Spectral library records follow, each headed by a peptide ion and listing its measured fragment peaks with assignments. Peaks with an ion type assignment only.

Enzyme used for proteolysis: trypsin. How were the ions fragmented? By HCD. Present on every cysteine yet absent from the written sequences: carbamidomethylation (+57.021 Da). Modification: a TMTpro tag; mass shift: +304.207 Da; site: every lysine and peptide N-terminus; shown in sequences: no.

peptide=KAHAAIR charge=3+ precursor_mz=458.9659
110.07 21 immonium H
112.09 8 immonium R-NH3
158.09 12 y_1-NH3
175.12 100 y_1
271.18 8 y_2-NH3
280.14 11 int(AHA)
288.20 5 y_2
305.21 7 whole tag
359.24 10 y_3
369.26 6 b_1^2+
404.78 17 b_2^2+
430.28 15 y_4
473.31 29 b_3^2+
508.83 21 b_4^2+
544.35 23 b_5^2+
550.31 9 y_5-NH3
567.34 17 y_5
638.37 22 y_6
Match confidence: confident, 99%